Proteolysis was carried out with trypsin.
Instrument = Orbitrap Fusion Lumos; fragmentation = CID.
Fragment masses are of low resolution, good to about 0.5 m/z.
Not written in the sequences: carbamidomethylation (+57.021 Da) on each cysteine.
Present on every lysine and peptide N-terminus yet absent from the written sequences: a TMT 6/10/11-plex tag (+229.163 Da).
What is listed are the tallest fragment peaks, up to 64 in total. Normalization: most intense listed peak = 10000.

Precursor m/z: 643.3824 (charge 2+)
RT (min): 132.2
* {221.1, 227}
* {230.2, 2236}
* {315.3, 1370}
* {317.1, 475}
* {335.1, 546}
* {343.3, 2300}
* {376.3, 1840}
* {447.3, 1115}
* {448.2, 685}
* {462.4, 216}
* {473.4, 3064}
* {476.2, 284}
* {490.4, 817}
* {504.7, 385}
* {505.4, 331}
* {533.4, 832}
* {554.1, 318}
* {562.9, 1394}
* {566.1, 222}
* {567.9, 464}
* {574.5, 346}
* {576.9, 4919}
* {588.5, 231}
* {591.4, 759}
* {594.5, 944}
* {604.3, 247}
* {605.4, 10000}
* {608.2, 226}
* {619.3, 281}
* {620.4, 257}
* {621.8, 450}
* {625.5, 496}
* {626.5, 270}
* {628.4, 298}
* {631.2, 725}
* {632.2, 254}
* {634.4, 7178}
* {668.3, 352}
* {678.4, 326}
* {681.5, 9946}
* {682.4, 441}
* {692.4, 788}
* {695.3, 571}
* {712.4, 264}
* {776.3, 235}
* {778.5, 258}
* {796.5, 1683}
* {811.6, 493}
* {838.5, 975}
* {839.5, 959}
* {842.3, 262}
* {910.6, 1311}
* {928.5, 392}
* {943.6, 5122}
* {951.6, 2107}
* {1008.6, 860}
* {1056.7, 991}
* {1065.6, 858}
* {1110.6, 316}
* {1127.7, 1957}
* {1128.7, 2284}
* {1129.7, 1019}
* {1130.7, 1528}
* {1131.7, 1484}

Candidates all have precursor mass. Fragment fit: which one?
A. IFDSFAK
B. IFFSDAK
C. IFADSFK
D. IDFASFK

A - IFDSFAK. The number of matched b and y ions is 12 for A, 8 for B, 6 for C and 6 for D.

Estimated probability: 0.99
Annotation: 315.3 [a1], 343.3 [b1], 376.3 [y1], 447.3 [y2], 462.4 [a2], 490.4 [b2], 594.5 [y3], 605.4 [b3], 634.4 [precursor-H2O++], 681.5 [y4], 682.4 [y4 iso1], 692.4 [b4], 778.5 [y5-H2O], 796.5 [y5], 839.5 [b5], 910.6 [b6], 943.6 [y6]